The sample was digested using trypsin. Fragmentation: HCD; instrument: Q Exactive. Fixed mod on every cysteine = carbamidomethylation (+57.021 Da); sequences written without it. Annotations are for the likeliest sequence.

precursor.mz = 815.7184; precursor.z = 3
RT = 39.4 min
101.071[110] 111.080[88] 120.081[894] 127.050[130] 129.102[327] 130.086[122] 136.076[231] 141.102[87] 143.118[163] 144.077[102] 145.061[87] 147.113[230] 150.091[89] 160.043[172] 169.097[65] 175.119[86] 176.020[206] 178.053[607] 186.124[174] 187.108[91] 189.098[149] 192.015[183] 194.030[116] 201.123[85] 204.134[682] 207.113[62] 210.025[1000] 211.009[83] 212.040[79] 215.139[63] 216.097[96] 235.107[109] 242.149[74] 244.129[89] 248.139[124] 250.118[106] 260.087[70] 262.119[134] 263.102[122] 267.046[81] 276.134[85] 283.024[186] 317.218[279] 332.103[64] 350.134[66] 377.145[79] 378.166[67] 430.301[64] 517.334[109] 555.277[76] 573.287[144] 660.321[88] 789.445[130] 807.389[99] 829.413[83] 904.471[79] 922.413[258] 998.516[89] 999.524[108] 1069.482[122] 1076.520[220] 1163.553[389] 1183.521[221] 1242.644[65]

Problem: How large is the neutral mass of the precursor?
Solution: 2444.133 Da, calculated as (m/z − 1.00728) × 3.

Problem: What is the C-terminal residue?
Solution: Lysine, symbol K.

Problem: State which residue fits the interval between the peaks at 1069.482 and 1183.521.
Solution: Delta = 114.039; match: asparagine (N) (residue mass 114.043).

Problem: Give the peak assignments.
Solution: 147.11 -> y1 | 204.13 -> y2 | 317.22 -> y3 | 430.30 -> y4 | 517.33 -> y5 | 789.45 -> y8 | 904.47 -> y9 | 1076.52 -> y11 | 1163.55 -> y12 | 244.13 -> b2 | 573.29 -> b5 | 660.32 -> b6 | 807.39 -> b7 | 922.41 -> b8 | 1069.48 -> b9 | 1183.52 -> b10 | 129.10 -> y1-H2O | 130.09 -> y1-NH3 | 186.12 -> y2-H2O | 187.11 -> y2-NH3 | 555.28 -> b5-H2O | 127.05 -> internal SG-H2O | 145.06 -> internal SG | 201.12 -> internal SI | 207.11 -> internal SF-CO | 216.10 -> internal SQ | 235.11 -> internal SF | 260.09 -> internal SGD | 262.12 -> internal FN | 263.10 -> internal FD | 350.13 -> internal SFD | 377.15 -> internal DFN | 101.07 -> imm Q | 120.08 -> imm F

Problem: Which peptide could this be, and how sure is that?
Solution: KDESISFDFNVSGDDGSQSIIGK
Assignment confidence: 0.99

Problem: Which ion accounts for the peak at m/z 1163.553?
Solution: mz=1163.553; ion=y12; description=the last 12 residues (SGDDGSQSIIGK), charge 1+

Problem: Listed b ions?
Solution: b2, b5, b6, b7, b8, b9 and b10.

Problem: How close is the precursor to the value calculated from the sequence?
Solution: Theory gives m/z 815.7187; the error is then -0.4 ppm.

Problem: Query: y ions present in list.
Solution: y1, y2, y3, y4, y5, y8, y9, y11 and y12.